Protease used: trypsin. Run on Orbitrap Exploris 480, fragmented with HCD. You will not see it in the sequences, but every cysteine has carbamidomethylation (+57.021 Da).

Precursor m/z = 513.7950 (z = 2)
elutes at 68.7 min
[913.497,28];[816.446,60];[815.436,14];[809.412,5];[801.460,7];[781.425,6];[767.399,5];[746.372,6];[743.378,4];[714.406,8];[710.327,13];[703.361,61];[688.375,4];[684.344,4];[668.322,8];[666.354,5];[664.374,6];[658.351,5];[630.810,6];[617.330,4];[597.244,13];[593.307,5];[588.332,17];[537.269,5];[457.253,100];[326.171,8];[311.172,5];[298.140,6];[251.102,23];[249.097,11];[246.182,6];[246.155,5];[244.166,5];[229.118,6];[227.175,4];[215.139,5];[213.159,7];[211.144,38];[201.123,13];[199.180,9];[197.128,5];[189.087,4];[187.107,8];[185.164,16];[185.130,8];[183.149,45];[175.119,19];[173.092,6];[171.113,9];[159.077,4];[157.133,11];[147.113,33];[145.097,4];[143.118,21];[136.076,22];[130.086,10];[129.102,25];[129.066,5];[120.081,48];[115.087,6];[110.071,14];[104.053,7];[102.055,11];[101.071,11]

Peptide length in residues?
10 residues.

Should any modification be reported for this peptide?
No modifications to list.

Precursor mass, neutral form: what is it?
With 1.00728 as the proton mass, (m/z − 1.00728) × 2 = 1025.575 Da.

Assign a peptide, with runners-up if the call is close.
LPLDGGEVVK
Reliability: confident
Other possibilities: -

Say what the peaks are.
[(102.055, "immonium E"), (129.102, "y1-H2O"), (130.086, "y1-NH3"), (147.113, "y1"), (183.149, "a2"), (201.123, "internal LD-CO"), (211.144, "b2"), (229.118, "internal LD"), (246.182, "y2"), (326.171, "internal PLD"), (457.253, "y9^2"), (588.332, "y6"), (703.361, "y7"), (816.446, "y8"), (913.497, "y9")]

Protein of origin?
TolB-like protein (RL2687, Q1MFU7, Rhizobium johnstonii), residues 48 to 57 (not unique: other genes encoding it, 11).